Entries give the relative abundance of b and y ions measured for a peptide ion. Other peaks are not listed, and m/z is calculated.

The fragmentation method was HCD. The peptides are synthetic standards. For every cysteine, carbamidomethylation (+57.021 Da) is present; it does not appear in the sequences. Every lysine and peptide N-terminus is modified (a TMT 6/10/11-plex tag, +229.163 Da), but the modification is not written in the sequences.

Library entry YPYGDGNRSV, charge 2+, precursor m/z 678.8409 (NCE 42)
205.118 700 "y2"; 361.219 500 "y3"; 393.234 8500 "b1"; 475.262 200 "y4"; 490.286 700 "b2"
532.284 9999 "y5"; 576.785 300 "b8 2+"; 647.311 300 "y6"; 653.350 1200 "b3"; 704.332 1200 "y7"
710.371 900 "b4"; 825.398 2300 "b5"; 867.396 1000 "y8"; 882.419 600 "b6"; 964.448 5200 "y9"
996.462 400 "b7"

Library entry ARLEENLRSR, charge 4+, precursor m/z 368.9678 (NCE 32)
175.119 4299 "y1"; 209.630 400 "y3 2+"; 229.158 3100 "b2 2+"; 262.151 8300 "y2"; 266.172 1700 "y4 2+"
285.700 900 "b3 2+"; 301.207 2600 "b1"; 323.193 3501 "y5 2+"; 350.221 4299 "b4 2+"; 387.714 4799 "y6 2+"
404.573 800 "b8 3+"; 414.742 5097 "b5 2+"; 452.236 8197 "y7 2+"; 471.764 9999 "b6 2+"; 508.778 5800 "y8 2+"
528.306 2800 "b7 2+"; 828.478 400 "b5"; 942.521 500 "b6"

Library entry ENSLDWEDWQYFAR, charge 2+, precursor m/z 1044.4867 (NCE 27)
175.119 1500 "y1"; 246.156 500 "y2"; 359.213 2500 "b1"; 393.224 2600 "y3"; 473.256 1100 "b2"
556.288 600 "y4"; 560.288 1100 "b3"; 673.372 1700 "b4"; 684.346 500 "y5"; 788.399 9999 "b5"
870.426 8998 "y6"; 974.478 1500 "b6"; 985.453 1400 "y7"; 1103.521 1200 "b7"; 1218.548 5497 "b8"
1300.575 4199 "y9"; 1404.627 300 "b9"; 1415.601 700 "y10"; 1528.686 300 "y11"; 1532.686 300 "b10"